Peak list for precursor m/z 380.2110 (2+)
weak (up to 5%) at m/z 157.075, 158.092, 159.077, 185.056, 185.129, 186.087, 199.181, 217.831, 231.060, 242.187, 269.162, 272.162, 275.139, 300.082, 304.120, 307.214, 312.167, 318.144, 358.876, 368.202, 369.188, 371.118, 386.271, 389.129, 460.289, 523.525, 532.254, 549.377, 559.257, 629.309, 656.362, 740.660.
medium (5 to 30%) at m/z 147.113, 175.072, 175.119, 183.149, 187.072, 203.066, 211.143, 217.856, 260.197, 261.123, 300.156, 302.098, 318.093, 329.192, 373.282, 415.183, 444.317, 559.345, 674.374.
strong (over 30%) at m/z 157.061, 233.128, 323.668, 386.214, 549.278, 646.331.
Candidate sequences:
  LPYGPGR (99%)
PTMs: none; Calculated mass: 758.4075 Da; Precursor error: -0.1 ppm; Intensity explained: 58%; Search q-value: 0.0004; Measured neutral mass: 758.407 Da; Order not shown by the fragments: P5-G6
Identified fragments: 158.09 (y1-NH3), 175.12 (y1), 183.15 (a2), 211.14 (b2), 233.13 (internal PY-CO), 261.12 (internal PY), 275.14 (y5++), 312.17 (y3-NH3), 318.14 (internal PYG), 323.67 (y6++), 329.19 (y3), 368.20 (y4-H2O), 369.19 (y4-NH3), 386.21 (y4), 532.25 (y5-NH3), 549.28 (y5), 629.31 (y6-NH3), 646.33 (y6)
Further peaks fit a co-eluting peptide: SDDALLK (2+, m/z 381.21): 147.11 (y1), 203.07 (b2), 260.20 (y2), 318.09 (b3), 373.28 (y3), 389.13 (b4), 444.32 (y4), 559.35 (y5), 674.37 (y6)

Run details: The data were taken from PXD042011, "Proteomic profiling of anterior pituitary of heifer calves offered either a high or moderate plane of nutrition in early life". The sample derives from Bos taurus. Recorded for this sample: material: anterior pituitary; time: 21 weeks of age. The digestion used trypsin. Fragmentation by HCD; spectra measured on Q Exactive HF.